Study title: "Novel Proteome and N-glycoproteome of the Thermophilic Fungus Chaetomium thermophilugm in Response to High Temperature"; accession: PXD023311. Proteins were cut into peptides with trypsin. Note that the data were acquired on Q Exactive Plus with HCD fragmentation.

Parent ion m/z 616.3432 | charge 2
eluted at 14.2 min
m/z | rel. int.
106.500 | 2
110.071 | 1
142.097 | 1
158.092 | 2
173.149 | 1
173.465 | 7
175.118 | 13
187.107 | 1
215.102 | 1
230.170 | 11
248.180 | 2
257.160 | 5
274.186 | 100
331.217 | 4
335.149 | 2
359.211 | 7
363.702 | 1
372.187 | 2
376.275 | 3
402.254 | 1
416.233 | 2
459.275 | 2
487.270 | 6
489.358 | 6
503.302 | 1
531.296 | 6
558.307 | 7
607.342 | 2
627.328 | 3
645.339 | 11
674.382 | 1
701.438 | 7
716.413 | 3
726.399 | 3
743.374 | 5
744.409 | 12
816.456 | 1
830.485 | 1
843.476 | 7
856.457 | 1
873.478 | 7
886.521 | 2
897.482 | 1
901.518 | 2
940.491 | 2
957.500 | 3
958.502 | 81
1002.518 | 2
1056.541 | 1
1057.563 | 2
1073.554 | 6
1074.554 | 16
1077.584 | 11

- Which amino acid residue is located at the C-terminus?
  Arginine [R].

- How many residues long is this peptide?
  Length: 10 residues.

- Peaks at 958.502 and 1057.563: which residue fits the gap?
  Spacing 99.061 -> valine (V), residue mass 99.068.

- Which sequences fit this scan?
  (+229.16)-EGAASVVDVR
Match probability: 99%

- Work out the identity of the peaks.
    158.092 y1-NH3
  175.118 y1
  187.107 int SV
  215.102 int VD
  230.170 intact tag
  257.160 y2-NH3
  274.186 y2
  331.217 a1
  359.211 b1
  372.187 y3-NH3
  416.233 b2
  459.275 a3
  487.270 b3
  558.307 b4
  607.342 p-H2O++
  627.328 b5-H2O
  645.339 b5
  674.382 y6
  716.413 a6
  726.399 b6-H2O
  744.409 b6
  816.456 y8
  843.476 b7
  856.457 y9-NH3
  873.478 y9
  940.491 b8-H2O
  958.502 b8
  1057.563 b9

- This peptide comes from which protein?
  Lethal giant larvae (Lgl)-like C-terminal domain-containing protein (CTHT_0016850, G0S2D5, Chaetomium thermophilum), residues 107 to 116.

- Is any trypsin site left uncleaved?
  Zero missed sites.